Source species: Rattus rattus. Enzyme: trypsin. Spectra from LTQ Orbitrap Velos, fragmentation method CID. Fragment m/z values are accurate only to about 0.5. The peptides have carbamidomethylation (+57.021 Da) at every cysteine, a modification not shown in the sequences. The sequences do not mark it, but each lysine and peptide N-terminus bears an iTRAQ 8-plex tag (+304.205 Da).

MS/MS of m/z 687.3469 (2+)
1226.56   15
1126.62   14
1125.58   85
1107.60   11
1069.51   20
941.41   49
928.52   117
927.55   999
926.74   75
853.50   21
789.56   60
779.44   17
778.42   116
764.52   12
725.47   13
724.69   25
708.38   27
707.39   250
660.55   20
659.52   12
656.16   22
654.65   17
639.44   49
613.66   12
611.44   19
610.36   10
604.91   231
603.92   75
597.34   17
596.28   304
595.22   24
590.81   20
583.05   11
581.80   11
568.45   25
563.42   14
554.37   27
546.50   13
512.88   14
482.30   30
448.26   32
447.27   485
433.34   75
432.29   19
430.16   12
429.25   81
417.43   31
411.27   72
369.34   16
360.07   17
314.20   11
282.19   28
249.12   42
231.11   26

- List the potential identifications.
  QYAPYPTTE
Reliability: very high
Lower-ranked matches: -

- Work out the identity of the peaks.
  {"249.12": "y2", "447.27": "y4", "707.39": "y6", "778.42": "y7", "941.41": "y8", "433.34": "b1", "596.28": "b2", "764.52": "b4", "927.55": "b5", "1125.58": "b7", "231.11": "y2-H2O", "429.25": "y4-H2O", "568.45": "a2", "639.44": "a3", "430.16": "y4-H2O M+1", "448.26": "y4 M+1", "597.34": "b2 M+1", "708.38": "y6 M+1", "779.44": "y7 M+1", "928.52": "b5 M+1", "1126.62": "b7 M+1"}

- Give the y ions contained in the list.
  y2, y4, y6, y7 and y8.